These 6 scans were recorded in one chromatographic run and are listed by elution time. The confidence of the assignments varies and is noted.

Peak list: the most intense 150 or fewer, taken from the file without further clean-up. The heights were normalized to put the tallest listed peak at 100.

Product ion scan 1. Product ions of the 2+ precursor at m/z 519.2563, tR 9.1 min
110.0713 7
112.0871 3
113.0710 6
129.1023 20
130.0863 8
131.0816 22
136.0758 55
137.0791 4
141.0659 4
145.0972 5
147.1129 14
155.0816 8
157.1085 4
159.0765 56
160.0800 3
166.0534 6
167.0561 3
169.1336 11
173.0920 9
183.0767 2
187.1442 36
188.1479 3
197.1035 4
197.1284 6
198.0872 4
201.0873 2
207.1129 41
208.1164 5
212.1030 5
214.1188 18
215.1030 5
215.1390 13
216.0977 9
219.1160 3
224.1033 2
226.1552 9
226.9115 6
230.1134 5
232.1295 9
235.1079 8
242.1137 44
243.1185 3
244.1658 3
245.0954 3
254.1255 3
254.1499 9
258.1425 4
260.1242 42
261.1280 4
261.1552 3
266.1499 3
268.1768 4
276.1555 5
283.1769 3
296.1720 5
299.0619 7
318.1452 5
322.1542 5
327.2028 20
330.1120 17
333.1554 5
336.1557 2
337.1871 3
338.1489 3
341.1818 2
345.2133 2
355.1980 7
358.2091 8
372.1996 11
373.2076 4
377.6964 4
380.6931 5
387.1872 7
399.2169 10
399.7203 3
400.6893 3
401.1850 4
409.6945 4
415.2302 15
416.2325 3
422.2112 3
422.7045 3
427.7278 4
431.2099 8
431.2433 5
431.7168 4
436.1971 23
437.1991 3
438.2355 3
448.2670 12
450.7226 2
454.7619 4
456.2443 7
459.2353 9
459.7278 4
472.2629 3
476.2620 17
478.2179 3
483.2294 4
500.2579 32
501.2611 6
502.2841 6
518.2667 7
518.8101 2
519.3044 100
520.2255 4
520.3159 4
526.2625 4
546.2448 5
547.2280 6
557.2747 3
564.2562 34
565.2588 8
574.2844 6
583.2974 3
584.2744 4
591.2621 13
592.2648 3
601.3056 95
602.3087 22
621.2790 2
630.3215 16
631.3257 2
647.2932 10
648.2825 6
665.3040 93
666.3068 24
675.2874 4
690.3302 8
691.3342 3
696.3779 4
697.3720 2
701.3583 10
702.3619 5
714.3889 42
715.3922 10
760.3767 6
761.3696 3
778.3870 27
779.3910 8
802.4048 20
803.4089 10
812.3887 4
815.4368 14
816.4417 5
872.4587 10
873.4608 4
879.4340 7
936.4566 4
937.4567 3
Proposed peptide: TGTLTQNRM[Oxidation] - 0.99
Precursor error: +0.9 ppm; Termini: one end was not made by the enzyme
Fragment annotation: immonium R-NH3 (112.0871); a2 (131.0816); b2-H2O (141.0659); b2 (159.0765); b2 isotope (160.0800); y1 (166.0534); a3 (232.1295); b3-H2O (242.1137); b3-H2O isotope (243.1185); b3 (260.1242); b3 isotope (261.1280); y2 (322.1542); y5++ (333.1554); a4 (345.2133); b4-H2O (355.1980); y3-CH4SO (372.1996); b4 (373.2076); y6-H2O++ (380.6931); b8-H2O++ (427.7278); y3 (436.1971); y3 isotope (437.1991); b5-H2O (456.2443); y8-H2O++ (459.7278); y4-CH4SO (500.2579); y4-CH4SO isotope (501.2611); y4-H2O (546.2448); y4-NH3 (547.2280); y4 (564.2562); y4 isotope (565.2588); y5-CH4SO (601.3056); y5-CH4SO isotope (602.3087); y5-H2O (647.2932); y5-NH3 (648.2825); y5 (665.3040); y5 isotope (666.3068); y6-CH4SO (714.3889); y6-CH4SO isotope (715.3922); y6-H2O (760.3767); y6 (778.3870); y6 isotope (779.3910); y7-CH4SO (815.4368); y7-CH4SO isotope (816.4417); b8 (872.4587); b8 isotope (873.4608); y7 (879.4340); y8 (936.4566); y8 isotope (937.4567)

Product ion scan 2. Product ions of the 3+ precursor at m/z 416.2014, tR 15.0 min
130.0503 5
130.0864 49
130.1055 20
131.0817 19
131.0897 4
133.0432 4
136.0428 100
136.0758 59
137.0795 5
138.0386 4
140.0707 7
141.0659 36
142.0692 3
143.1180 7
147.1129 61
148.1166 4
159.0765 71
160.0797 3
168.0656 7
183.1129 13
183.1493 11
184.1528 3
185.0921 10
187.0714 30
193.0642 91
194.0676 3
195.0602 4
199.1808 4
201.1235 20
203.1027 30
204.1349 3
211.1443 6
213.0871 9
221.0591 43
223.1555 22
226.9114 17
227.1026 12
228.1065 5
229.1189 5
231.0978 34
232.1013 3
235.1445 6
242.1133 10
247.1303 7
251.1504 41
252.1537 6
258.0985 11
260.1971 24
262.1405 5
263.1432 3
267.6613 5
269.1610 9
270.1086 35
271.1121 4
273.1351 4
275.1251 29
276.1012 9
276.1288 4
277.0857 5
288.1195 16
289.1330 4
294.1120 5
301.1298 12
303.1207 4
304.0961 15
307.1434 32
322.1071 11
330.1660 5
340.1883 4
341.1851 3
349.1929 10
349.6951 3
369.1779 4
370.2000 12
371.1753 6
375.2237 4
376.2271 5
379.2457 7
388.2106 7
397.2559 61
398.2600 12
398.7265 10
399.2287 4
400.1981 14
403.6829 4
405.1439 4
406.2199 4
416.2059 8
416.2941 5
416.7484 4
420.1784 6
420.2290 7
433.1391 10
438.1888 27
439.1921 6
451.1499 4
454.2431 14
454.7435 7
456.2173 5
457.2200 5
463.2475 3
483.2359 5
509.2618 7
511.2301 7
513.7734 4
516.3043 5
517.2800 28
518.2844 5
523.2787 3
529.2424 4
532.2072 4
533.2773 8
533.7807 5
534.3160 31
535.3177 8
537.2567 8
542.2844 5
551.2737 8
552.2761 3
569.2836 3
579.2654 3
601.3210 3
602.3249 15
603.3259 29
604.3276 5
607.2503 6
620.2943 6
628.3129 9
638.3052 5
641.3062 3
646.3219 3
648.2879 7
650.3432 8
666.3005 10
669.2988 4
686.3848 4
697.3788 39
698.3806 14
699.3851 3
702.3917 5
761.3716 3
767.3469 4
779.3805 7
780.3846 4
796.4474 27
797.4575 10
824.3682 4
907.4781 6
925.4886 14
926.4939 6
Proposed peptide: M[Dioxidation]GTEVYHHLK - 0.90
Precursor error: +0.9 ppm
Fragment annotation: y1-NH3 (130.0864); internal-GT-CO (131.0817); y1-NH3 isotope (131.0897); a1 (136.0428); immonium Y (136.0758); immonium Y isotope (137.0795); internal-GT-H2O (141.0659); internal-GT-H2O isotope (142.0692); y1 (147.1129); y1 isotope (148.1166); internal-GT (159.0765); internal-GT isotope (160.0797); a2 (193.0642); a2 isotope (194.0676); internal-EV-CO (201.1235); internal-TE-CO (203.1027); internal-TE-H2O (213.0871); b2 (221.0591); internal-HL-CO (223.1555); internal-EV (229.1189); internal-TE (231.0978); internal-TE isotope (232.1013); internal-HH-CO (247.1303); internal-HL (251.1504); internal-HL isotope (252.1537); y2 (260.1971); y4++ (267.6613); internal-GTE-H2O (270.1086); internal-GTE-H2O isotope (271.1121); internal-YH-CO (273.1351); internal-HH (275.1251); internal-HH isotope (276.1288); internal-GTE (288.1195); a3 (294.1120); internal-YH (301.1298); b3-H2O (304.0961); b3 (322.1071); internal-TEV (330.1660); y5++ (349.1929); y5++ isotope (349.6951); y3-H2O (379.2457); internal-HHL (388.2106); y3 (397.2559); y3 isotope (398.2600); y6++ (398.7265); y6++ isotope (399.2287); internal-VYH (400.1981); b4-H2O (433.1391); internal-YHH (438.1888); internal-YHH isotope (439.1921); b4 (451.1499); y7-H2O++ (454.2431); y7-H2O++ isotope (454.7435); y7++ (463.2475); y8++ (513.7734); y4-H2O (516.3043); internal-EVYH (529.2424); b5-H2O (532.2072); y9-H2O++ (533.2773); y9-H2O++ isotope (533.7807); y4 (534.3160); y4 isotope (535.3177); internal-VYHH (537.2567); y9++ (542.2844); internal-YHHL (551.2737); internal-YHHL isotope (552.2761); y5 (697.3788); y5 isotope (698.3806); y5 2nd isotope (699.3851); y6 (796.4474); y6 isotope (797.4575); y7-H2O (907.4781); y7 (925.4886); y7 isotope (926.4939)

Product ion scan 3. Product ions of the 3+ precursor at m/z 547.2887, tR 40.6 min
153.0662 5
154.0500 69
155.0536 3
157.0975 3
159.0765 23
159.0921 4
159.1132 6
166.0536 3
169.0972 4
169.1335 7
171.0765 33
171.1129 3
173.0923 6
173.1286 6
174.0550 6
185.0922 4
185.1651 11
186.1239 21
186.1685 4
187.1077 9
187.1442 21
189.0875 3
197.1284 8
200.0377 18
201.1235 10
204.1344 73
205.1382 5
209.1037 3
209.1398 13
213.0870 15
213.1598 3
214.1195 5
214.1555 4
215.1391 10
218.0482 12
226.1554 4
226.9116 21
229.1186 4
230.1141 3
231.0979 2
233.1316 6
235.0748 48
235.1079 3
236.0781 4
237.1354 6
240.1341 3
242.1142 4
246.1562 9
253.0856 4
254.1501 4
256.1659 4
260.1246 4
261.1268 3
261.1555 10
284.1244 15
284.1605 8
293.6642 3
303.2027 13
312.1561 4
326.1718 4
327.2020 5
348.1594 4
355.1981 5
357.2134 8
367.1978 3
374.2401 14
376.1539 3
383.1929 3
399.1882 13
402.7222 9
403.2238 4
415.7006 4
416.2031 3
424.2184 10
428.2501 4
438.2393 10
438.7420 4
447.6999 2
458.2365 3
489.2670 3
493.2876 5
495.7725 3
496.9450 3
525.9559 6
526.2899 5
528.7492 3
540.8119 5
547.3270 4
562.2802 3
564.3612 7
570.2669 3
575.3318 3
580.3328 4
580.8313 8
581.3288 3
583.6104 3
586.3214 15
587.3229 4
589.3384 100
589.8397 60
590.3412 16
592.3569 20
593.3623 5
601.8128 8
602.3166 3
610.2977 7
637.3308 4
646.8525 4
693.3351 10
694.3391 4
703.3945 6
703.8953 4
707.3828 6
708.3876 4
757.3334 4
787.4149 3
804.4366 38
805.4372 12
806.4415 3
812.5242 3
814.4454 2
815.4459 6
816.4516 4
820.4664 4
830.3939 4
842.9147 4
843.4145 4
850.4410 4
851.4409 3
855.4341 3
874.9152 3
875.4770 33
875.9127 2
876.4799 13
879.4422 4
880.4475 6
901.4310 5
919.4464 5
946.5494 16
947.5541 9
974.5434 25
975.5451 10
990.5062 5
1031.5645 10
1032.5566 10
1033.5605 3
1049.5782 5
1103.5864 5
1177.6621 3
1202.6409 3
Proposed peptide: SM[Oxidation]IDPPRAAVPDAVGK - 0.99
Precursor error: +2.6 ppm; Termini: one end was not made by the enzyme
Fragment annotation: b2-CH4SO (171.0765); y2-H2O (186.1239); y2-NH3 (187.1077); y2 (204.1344); y2 isotope (205.1382); b2 (235.0748); b2 isotope (236.0781); internal-PDA (284.1244); b3-CH4SO (284.1605); y6++ (293.6642); y3 (303.2027); internal-VPD (312.1561); internal-IDP (326.1718); b3 (348.1594); y4-NH3 (357.2134); y4 (374.2401); internal-M[Oxidation]ID (376.1539); internal-AVPD (383.1929); b4-CH4SO (399.1882); y5 (489.2670); internal-PPRAA (493.2876); parent-CH4SO+++ (525.9559); parent-CH4SO+++ isotope (526.2899); y11++ (540.8119); y12-H2O++ (580.3328); y6 (586.3214); y6 isotope (587.3229); y12++ (589.3384); y12++ isotope (589.8397); y12++ 2nd isotope (590.3412); internal-PPRAAV (592.3569); internal-PPRAAV isotope (593.3623); y13++ (646.8525); y14++ (703.3945); y14++ isotope (703.8953); y12 (1177.6621)

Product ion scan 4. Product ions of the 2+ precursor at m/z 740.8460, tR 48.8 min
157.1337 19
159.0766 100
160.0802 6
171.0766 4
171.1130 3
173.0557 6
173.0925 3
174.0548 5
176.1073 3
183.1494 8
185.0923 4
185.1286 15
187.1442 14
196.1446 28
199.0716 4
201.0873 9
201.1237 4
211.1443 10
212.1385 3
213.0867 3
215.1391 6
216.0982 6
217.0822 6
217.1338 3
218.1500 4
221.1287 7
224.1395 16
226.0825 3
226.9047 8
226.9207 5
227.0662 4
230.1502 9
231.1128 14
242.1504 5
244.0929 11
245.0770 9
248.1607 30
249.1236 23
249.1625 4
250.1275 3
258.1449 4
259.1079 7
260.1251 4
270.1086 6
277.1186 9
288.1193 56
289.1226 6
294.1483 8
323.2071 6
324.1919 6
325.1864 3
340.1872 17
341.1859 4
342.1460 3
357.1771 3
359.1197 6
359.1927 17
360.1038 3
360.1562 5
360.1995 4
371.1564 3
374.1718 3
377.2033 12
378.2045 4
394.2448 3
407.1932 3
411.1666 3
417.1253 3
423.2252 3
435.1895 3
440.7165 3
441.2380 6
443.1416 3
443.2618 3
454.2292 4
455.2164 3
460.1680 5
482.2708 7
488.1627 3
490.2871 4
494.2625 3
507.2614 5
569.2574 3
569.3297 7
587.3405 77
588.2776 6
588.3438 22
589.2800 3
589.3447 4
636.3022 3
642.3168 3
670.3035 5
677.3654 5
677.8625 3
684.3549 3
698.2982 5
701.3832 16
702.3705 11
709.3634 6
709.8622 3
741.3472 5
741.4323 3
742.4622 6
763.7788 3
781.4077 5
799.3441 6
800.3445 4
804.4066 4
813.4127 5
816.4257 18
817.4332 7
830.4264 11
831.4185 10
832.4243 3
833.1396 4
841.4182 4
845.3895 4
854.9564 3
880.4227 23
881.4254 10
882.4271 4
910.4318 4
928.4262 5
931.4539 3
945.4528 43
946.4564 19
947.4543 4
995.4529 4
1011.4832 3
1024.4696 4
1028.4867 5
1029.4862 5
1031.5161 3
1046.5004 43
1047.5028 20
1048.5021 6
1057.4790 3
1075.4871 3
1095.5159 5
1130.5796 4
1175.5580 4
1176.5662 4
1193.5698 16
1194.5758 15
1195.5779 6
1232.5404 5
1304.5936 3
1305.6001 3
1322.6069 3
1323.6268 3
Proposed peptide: SAEFTN[Deamidated]ENPLETK - 0.70; alternatively SAEFTNEN[Deamidated]PLETK - 0.25
The doubt is over which residue is modified.
Fragment annotation (first sequence): b2 (159.0766); b2 isotope (160.0802); internal-AE-CO (173.0925); internal-PL-CO (183.1494); internal-TN[Deamidated]-H2O (199.0716); internal-AE (201.0873); internal-PL (211.1443); internal-EN-CO (216.0982); internal-TN[Deamidated] (217.0822); internal-FT-CO (221.1287); internal-EN-H2O (226.0825); internal-N[Deamidated]E-H2O (227.0662); y2-H2O (230.1502); internal-FT-H2O (231.1128); internal-EN (244.0929); internal-N[Deamidated]E (245.0770); y2 (248.1607); internal-FT (249.1236); y2 isotope (249.1625); internal-FT isotope (250.1275); internal-EF-H2O (259.1079); a3 (260.1251); b3-H2O (270.1086); internal-EF (277.1186); b3 (288.1193); b3 isotope (289.1226); internal-NPL (325.1864); internal-PLE (340.1872); internal-N[Deamidated]EN (359.1197); y3-H2O (359.1927); y3-H2O isotope (360.1995); y3 (377.2033); y3 isotope (378.2045); a4 (407.1932); b4 (435.1895); internal-PLET (441.2380); internal-ENPL (454.2292); internal-TN[Deamidated]EN (460.1680); y4 (490.2871); y5-H2O (569.3297); y5 (587.3405); y10-H2O++ (588.2776); y5 isotope (588.3438); y5 2nd isotope (589.3447); y6-NH3 (684.3549); y6 (701.3832); y7 (830.4264); y8-NH3 (928.4262); y8 (945.4528); y8 isotope (946.4564); y8 2nd isotope (947.4543); y9-H2O (1028.4867); y9-H2O isotope (1029.4862); y9 (1046.5004); y9 isotope (1047.5028); y9 2nd isotope (1048.5021); y10-H2O (1175.5580); y10-H2O isotope (1176.5662); y10 (1193.5698); y10 isotope (1194.5758); y10 2nd isotope (1195.5779); y11-H2O (1304.5936); y11-H2O isotope (1305.6001); y11 (1322.6069)

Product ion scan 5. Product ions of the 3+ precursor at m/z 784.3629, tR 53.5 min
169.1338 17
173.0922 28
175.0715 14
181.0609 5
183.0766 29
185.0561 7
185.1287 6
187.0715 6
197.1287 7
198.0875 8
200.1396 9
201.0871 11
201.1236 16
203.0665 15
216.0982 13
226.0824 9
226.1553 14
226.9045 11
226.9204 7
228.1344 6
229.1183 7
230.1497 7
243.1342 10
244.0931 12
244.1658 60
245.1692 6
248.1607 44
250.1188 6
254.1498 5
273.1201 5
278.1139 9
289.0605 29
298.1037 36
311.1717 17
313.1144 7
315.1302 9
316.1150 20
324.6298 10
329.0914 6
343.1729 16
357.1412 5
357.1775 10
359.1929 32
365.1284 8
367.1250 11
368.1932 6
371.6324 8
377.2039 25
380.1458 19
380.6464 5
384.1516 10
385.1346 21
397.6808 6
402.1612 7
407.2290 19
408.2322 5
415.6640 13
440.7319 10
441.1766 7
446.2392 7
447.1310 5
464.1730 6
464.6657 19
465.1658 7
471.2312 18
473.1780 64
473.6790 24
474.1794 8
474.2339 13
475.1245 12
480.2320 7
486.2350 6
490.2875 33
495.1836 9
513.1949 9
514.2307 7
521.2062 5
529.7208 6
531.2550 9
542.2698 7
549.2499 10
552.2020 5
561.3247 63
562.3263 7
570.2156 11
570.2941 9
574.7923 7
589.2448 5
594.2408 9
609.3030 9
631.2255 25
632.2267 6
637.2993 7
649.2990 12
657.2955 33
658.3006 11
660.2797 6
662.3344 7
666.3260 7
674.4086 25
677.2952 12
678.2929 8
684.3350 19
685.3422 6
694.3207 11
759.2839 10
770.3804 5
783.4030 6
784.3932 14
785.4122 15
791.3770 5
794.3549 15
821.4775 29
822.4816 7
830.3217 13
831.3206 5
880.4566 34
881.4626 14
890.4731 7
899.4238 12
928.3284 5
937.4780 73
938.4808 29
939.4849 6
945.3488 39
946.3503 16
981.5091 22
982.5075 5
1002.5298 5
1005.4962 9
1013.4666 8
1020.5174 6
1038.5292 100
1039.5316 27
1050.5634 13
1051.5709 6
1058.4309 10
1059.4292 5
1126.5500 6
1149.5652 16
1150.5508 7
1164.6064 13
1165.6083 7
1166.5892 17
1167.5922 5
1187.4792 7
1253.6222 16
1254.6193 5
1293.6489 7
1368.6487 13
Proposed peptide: C[Trioxidation]HGERQADIENLGPVNYYPK - 0.85; alternatively another sequence or form - 0.15
Precursor error: +0.9 ppm
Fragment annotation: y2-H2O (226.1553); y2 (244.1658); y2 isotope (245.1692); internal-GPV (254.1498); b2 (289.0605); internal-PVN (311.1717); internal-QAD (315.1302); b5++ (316.1150); internal-GER (343.1729); internal-IEN (357.1775); internal-GPVN (368.1932); b6-NH3++ (371.6324); b6++ (380.1458); b6++ isotope (380.6464); y3 (407.2290); y3 isotope (408.2322); b7++ (415.6640); y7++ (440.7319); internal-NYY (441.1766); a4 (447.1310); b8-H2O++ (464.1730); b8-NH3++ (464.6657); b8-NH3++ isotope (465.1658); internal-GERQ (471.2312); b8++ (473.1780); b8++ isotope (473.6790); b8++ 2nd isotope (474.1794); internal-PVNY (474.2339); b4 (475.1245); internal-HGER (480.2320); b9-NH3++ (521.2062); b9++ (529.7208); y4 (570.2941); b10++ (594.2408); b5 (631.2255); b5 isotope (632.2267); internal-PVNYY (637.2993); y5 (684.3350); y5 isotope (685.3422); b6 (759.2839); b7 (830.3217); b7 isotope (831.3206); y7 (880.4566); y7 isotope (881.4626); b8-NH3 (928.3284); y8 (937.4780); y8 isotope (938.4808); y8 2nd isotope (939.4849); b8 (945.3488); b8 isotope (946.3503); y9 (1050.5634); y9 isotope (1051.5709); b9 (1058.4309); b9 isotope (1059.4292); y10 (1164.6064); y10 isotope (1165.6083); b10 (1187.4792); y11 (1293.6489)

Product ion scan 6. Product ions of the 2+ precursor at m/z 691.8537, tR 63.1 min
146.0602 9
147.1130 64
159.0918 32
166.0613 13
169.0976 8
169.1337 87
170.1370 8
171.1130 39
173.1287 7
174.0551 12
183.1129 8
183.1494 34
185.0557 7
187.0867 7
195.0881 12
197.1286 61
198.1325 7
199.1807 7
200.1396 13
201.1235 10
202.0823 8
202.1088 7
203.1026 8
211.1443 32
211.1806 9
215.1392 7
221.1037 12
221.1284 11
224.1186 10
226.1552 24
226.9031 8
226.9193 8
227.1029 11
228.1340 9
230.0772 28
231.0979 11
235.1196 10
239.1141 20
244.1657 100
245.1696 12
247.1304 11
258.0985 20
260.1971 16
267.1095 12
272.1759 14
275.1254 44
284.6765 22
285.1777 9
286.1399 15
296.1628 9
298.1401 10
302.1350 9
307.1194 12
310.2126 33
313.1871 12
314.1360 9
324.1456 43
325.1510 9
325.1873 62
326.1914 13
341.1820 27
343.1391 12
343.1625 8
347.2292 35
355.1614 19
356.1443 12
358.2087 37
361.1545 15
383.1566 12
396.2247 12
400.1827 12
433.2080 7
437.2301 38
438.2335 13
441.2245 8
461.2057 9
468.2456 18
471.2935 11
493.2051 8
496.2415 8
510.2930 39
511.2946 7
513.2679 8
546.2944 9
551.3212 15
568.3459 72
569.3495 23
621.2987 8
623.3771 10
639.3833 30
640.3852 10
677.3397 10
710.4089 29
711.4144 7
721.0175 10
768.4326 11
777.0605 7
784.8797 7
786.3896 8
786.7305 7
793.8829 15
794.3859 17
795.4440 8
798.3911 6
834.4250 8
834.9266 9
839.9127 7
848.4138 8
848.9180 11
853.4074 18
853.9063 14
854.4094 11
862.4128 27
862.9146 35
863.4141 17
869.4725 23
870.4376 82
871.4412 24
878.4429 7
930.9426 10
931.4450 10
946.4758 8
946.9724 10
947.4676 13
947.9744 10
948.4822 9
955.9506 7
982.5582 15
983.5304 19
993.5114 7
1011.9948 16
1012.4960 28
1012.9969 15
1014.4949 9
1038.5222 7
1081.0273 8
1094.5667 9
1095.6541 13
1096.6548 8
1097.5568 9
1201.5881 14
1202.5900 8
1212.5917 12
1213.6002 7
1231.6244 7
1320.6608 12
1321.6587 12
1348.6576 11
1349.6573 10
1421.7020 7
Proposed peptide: GLDNIC[Carbamidomethyl]SIYSLK - 0.99
Precursor error: +1.2 ppm; Termini: one end was not made by the enzyme
Fragment annotation: y1 (147.1130); b2 (171.1130); y2 (260.1971); b3 (286.1399); internal-LDN (343.1625); y3 (347.2292); internal-IC[Carbamidomethyl]S (361.1545); b4-NH3 (383.1566); b4 (400.1827); b5-NH3 (496.2415); y4 (510.2930); y4 isotope (511.2946); b5 (513.2679); y5 (623.3771); y6 (710.4089); y6 isotope (711.4144); y7-NH3 (853.4074); y7-NH3 isotope (854.4094); y7 (870.4376); y7 isotope (871.4412); y8 (983.5304); y9 (1097.5568); y10 (1212.5917); y10 isotope (1213.6002)

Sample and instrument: The sample was obtained from Doryteuthis pealeii. Multi-protease digestion; acetyl-lysine, ADP-ribosylation remnant (snake venom phosphodiesterase) and ubiquitin remnant enrichments with matching abundance runs; LC-MS/MS on an Orbitrap Exploris 480. Enzymatic digestion was performed using trypsin. Spectra were acquired by HCD fragmentation; the instrument was Orbitrap Exploris 480.